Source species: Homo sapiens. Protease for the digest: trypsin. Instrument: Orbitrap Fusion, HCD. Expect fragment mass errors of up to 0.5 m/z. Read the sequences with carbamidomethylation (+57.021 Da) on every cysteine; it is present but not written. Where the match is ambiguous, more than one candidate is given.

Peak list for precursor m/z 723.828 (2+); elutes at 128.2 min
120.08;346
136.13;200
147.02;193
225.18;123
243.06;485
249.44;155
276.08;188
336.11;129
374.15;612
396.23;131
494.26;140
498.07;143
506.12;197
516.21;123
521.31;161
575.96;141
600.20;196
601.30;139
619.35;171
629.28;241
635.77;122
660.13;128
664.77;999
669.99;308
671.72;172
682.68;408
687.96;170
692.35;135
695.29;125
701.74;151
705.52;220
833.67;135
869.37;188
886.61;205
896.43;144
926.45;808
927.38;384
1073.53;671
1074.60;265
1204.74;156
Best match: (fo)-TLMFGSYLDDEK (0.90)
Mods: formylation on the N-terminus
Molecular formula: C64H95N13O23S
Monoisotopic mass: 1445.6384 Da
Explained intensity: 51%
From protein: Alpha-1-acid glycoprotein 2 (ORM2, P19652)
Residues: 127-138
Taxon: Homo sapiens
Measured neutral mass: 1445.641 Da
Stretches of unproven order: T1-L2, S6-Y7
Assigned peaks:
120.08;346 = F immonium
136.13;200 = Y immonium
147.02;193 = y1
225.18;123 = b2-H2O
243.06;485 = b2
249.44;155 = unknown
276.08;188 = y2
336.11;129 = unknown
374.15;612 = b3
396.23;131 = unknown
494.26;140 = unknown
498.07;143 = unknown
506.12;197 = y4
516.21;123 = unknown
521.31;161 = b4
575.96;141 = unknown
600.20;196 = unknown
601.30;139 = unknown
619.35;171 = y5
629.28;241 = unknown
635.77;122 = unknown
660.13;128 = unknown
664.77;999 = unknown
669.99;308 = unknown
671.72;172 = unknown
682.68;408 = unknown
687.96;170 = unknown
692.35;135 = unknown
695.29;125 = unknown
701.74;151 = unknown
705.52;220 = unknown
833.67;135 = unknown
869.37;188 = y7
886.61;205 = unknown
896.43;144 = unknown
926.45;808 = y8
927.38;384 = y8 M+1
1073.53;671 = y9
1074.60;265 = y9 M+1
1204.74;156 = y10